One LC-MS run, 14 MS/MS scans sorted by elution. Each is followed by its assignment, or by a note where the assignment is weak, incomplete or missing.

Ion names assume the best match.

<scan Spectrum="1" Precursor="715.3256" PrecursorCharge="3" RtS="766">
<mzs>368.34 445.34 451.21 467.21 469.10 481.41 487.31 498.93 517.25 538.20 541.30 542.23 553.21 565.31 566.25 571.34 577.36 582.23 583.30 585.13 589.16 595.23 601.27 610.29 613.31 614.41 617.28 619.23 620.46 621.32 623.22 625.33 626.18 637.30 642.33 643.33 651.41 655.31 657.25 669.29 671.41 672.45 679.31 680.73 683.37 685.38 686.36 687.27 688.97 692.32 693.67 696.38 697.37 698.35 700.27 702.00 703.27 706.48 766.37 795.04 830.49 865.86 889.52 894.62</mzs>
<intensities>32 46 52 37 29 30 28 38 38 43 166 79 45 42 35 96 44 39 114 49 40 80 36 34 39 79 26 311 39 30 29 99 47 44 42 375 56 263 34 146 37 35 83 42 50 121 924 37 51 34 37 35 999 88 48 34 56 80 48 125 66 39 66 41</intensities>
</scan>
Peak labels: no ion series assigned
Best hit: unassigned
Precursor neutral mass: 2142.955 Da

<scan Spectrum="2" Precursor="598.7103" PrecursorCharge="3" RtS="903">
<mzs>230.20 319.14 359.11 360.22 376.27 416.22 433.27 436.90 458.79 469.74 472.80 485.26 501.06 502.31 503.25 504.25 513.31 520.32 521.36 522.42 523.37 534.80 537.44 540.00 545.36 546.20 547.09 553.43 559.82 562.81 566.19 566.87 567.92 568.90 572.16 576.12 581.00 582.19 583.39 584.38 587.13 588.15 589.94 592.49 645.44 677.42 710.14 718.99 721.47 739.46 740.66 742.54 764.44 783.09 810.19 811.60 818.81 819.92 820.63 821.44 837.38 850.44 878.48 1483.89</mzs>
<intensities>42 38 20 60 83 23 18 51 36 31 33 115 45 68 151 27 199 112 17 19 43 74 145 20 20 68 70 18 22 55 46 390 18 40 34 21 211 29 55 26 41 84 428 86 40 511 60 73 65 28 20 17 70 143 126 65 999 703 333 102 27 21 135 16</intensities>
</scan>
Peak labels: no ion series assigned
Best hit: no peptide assigned
Precursor neutral mass: 1793.109 Da

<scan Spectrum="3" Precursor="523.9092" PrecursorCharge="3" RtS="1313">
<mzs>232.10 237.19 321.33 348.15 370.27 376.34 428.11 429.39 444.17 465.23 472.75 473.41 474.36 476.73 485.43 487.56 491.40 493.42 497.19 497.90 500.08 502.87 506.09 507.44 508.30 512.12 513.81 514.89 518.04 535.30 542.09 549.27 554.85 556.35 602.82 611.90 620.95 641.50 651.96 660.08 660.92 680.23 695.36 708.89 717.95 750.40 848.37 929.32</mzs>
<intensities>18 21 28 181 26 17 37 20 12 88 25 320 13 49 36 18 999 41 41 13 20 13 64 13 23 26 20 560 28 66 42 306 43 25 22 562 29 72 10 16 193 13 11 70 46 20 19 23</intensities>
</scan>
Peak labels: no ion series assigned
Best hit: no peptide assigned
Precursor neutral mass: 1568.706 Da

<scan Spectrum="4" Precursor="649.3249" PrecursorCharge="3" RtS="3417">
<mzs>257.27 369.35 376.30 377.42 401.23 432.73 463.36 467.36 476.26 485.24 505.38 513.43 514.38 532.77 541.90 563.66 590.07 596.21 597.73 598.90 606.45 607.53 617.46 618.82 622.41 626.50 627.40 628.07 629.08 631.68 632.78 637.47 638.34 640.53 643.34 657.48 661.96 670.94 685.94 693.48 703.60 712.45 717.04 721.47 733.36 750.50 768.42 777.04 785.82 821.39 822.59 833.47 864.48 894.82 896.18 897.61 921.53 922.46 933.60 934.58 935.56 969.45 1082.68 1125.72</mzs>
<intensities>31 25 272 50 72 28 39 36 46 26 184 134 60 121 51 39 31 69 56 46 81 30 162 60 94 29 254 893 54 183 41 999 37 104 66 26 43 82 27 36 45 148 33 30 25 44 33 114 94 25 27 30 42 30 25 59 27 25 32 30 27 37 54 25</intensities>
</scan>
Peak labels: y(1) 376.30, y(2) 505.38, y(3) 606.45, y(4) 693.48, y(5) 750.50, y(6) 864.48, b(2) 476.26, b(6) 969.45, b(7) 1082.68, b(9)^2 627.40, b(10)^2 670.94, b(12)^2 785.82, b(7)-18^2 532.77, b(11)-18^2 712.45, b(12)-18^2 777.04, y(1)+i 377.42, y(3)+i 607.53
Best hit: [TMT6plex]-DMYNDTLNGSTEK[TMT6plex] (fairly confident)
Theoretical neutral mass: 1944.9505 Da; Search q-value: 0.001; Precursor neutral mass: 1944.953 Da; Order not fixed by the main ion series: D1-M2, Y3-T6

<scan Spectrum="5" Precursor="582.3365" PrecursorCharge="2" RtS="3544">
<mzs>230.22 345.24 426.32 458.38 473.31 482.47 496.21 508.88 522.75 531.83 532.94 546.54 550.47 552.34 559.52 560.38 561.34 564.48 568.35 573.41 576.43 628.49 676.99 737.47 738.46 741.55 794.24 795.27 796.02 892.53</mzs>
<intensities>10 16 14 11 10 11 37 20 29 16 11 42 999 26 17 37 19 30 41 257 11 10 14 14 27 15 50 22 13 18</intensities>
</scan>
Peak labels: precursor-18^2 573.41
Best hit: [TMT6plex]-DIVALM[Oxidation]TR (fairly confident)
Theoretical neutral mass: 1162.6583 Da; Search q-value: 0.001; Precursor neutral mass: 1162.658 Da; Order not fixed by the main ion series: D1-R8

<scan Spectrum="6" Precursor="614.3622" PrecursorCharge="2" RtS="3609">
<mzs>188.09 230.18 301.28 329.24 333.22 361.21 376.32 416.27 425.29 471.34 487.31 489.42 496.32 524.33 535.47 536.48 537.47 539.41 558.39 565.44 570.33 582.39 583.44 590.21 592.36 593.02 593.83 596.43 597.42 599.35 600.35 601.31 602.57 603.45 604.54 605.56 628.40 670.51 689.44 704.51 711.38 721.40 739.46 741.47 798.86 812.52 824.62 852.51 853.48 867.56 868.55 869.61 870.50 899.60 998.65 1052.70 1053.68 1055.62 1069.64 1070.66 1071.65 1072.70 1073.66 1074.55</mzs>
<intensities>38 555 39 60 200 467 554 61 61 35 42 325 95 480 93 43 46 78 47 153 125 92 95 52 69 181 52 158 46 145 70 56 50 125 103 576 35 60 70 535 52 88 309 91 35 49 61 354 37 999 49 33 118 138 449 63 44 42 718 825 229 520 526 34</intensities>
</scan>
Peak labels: no ion series assigned
Best hit: unassigned
Precursor neutral mass: 1226.710 Da

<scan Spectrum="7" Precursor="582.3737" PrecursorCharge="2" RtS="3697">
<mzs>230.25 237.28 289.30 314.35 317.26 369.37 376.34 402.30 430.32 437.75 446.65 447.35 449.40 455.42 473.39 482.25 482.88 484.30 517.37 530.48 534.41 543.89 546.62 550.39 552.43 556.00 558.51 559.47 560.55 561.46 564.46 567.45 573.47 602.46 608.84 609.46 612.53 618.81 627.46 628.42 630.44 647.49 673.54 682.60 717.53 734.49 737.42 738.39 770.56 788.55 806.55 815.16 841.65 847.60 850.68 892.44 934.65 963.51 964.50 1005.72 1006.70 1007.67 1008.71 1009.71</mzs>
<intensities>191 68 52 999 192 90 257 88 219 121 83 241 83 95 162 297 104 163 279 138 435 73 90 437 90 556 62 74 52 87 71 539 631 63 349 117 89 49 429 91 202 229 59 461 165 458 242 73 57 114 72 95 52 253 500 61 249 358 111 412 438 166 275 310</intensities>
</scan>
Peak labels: y(1) 376.34, y(2) 447.35, y(3) 534.41, y(4) 647.49, y(5) 734.49, y(6) 847.60, b(1) 317.26, b(2) 430.32, b(3) 517.37, b(4) 630.44, b(5) 717.53, b(6) 788.55, b(4)-18 612.53, b(6)-18 770.56, a(1) 289.30, a(2) 402.30, a(4) 602.46, precursor-18^2 573.47
Best hit: [TMT6plex]-SLSLSAK[TMT6plex] (fairly confident)
Theoretical neutral mass: 1162.7327 Da; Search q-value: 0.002; Precursor neutral mass: 1162.733 Da; Order not fixed by the main ion series: none

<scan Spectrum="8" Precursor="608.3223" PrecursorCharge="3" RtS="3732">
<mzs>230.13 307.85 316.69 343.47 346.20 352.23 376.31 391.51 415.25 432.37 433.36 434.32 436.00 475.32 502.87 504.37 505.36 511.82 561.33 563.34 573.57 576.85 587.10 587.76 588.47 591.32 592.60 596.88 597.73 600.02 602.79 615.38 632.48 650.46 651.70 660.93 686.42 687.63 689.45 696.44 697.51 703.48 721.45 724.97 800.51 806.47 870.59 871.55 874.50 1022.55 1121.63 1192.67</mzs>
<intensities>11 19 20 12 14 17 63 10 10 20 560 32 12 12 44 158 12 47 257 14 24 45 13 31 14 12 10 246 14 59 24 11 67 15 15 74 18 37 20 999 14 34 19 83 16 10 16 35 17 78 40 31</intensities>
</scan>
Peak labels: no ion series assigned
Best hit: unassigned
Precursor neutral mass: 1821.945 Da

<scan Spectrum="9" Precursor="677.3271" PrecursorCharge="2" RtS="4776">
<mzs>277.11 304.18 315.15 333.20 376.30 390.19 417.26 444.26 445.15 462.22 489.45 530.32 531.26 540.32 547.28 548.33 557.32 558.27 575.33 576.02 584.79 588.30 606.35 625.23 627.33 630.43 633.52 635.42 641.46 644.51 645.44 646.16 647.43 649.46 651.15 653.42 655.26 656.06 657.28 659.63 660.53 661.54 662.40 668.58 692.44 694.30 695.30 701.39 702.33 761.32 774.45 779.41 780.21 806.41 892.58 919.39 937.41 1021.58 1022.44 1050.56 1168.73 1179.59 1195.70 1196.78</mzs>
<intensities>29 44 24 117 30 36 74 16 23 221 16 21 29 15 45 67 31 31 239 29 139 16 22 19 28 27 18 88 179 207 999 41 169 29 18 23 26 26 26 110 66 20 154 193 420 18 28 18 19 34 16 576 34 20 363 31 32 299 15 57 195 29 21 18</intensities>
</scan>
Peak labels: no ion series assigned
Best hit: unknown
Precursor neutral mass: 1352.640 Da

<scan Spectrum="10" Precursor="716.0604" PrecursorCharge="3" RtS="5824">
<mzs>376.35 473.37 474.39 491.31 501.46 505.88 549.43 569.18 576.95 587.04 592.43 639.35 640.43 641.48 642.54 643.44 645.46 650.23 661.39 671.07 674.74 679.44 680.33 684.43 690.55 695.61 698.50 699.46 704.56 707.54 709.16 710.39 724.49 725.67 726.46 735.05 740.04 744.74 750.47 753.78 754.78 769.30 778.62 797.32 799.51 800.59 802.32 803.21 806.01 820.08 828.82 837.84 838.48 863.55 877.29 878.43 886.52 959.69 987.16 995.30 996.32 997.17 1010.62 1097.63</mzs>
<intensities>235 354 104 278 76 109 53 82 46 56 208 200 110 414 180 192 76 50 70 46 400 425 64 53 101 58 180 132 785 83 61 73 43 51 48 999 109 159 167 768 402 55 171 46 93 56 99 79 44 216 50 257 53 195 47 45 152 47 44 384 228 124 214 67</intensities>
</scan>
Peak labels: no ion series assigned
Best hit: no reliable match
Precursor neutral mass: 2145.159 Da

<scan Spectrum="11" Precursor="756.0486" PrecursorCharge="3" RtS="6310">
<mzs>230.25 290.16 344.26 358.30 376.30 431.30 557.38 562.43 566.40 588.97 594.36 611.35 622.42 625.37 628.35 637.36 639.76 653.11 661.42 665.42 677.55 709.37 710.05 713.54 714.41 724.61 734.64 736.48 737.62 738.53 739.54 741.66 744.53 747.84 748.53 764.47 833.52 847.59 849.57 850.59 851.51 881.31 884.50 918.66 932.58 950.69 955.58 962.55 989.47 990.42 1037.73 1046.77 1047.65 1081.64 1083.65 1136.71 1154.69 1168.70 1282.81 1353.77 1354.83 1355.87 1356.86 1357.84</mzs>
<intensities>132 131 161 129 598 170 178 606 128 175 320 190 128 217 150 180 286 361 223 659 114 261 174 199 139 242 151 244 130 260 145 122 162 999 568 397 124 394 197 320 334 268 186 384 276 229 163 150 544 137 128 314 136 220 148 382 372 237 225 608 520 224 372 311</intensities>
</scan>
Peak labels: y(2) 290.16, y(9) 989.47, y(13)^2 665.42, y(17)^3 594.36, b(4) 713.54, b(5) 850.59, b(10)^2 639.76, b(15)^2 881.31, b(18)^2 1046.77, b(18)-18^2 1037.73, y(9)+i 990.42
Best hit: [TMT6plex]-AWLLHSGPEGPGTLDTDDR (doubtful)
Precursor neutral mass: 2265.124 Da

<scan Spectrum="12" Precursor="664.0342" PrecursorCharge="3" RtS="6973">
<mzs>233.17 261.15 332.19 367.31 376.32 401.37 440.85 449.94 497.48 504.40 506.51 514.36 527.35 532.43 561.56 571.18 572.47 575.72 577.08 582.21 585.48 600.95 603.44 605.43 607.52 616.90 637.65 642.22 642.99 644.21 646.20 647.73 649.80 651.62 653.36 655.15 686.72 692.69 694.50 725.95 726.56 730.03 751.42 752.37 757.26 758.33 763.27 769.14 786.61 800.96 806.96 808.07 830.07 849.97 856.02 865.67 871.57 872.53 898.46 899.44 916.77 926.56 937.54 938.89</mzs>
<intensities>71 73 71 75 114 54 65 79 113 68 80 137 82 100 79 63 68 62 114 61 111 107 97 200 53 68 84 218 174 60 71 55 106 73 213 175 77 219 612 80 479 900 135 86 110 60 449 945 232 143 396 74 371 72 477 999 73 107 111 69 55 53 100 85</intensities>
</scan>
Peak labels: no ion series assigned
Best hit: unknown
Precursor neutral mass: 1989.081 Da

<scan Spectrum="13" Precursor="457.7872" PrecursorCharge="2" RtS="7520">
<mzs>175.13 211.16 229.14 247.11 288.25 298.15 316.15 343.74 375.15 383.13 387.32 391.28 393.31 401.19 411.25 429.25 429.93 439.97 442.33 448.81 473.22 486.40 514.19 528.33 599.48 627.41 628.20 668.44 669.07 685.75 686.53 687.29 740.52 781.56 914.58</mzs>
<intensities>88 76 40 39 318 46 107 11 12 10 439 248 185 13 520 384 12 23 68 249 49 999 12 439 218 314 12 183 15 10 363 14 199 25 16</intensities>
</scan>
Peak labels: y(1) 175.13, y(2) 288.25, y(3) 387.32, y(4) 486.40, y(5) 599.48, y(6) 686.53, y(7)^2 393.31, b(2) 229.14, b(3) 316.15, b(4) 429.25, b(5) 528.33, b(6) 627.41, b(7) 740.52, y(6)-18 668.44, b(2)-18 211.16, b(3)-18 298.15, b(4)-18 411.25, precursor-18^2 448.81
Best hit: [Acetyl]-SVSLVVIR (confident)
Theoretical neutral mass: 913.5597 Da; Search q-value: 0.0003; Precursor neutral mass: 913.560 Da; Order not fixed by the main ion series: none

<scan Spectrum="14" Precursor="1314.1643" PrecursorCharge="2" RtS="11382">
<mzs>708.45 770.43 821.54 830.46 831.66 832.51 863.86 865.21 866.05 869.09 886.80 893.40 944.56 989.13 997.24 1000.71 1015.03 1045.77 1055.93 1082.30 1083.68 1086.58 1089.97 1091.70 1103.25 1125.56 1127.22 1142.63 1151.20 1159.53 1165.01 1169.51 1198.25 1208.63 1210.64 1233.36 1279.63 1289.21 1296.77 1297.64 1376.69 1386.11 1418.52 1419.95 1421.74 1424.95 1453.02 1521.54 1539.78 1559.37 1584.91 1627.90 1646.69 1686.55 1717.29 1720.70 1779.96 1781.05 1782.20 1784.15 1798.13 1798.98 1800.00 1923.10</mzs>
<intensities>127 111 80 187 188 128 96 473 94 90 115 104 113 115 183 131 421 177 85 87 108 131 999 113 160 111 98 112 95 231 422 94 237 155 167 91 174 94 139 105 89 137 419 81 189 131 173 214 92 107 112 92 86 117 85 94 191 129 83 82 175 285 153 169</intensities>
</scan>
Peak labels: no ion series assigned
Best hit: not identified
Precursor neutral mass: 2626.314 Da

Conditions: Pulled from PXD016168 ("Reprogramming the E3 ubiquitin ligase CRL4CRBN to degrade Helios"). The specimen is from Homo sapiens. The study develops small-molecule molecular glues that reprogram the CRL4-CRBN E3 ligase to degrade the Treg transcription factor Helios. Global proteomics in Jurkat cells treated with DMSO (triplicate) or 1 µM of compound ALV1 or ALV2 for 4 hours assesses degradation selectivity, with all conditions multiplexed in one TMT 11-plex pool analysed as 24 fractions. Sample conditions: run type: fraction series; strain: Jurkat; material: cells; health: T-cell acute lymphoblastic leukemia cell line; time: 4 hours; tmt channels: vehicle (DMSO) x3, ALV1 1 µM, ALV2 1 µM; fraction: 12. The digesting enzyme was trypsin. Peptides were fragmented with CID and the spectra were recorded on Orbitrap Fusion Lumos. Expect fragment mass errors of up to 0.5 m/z.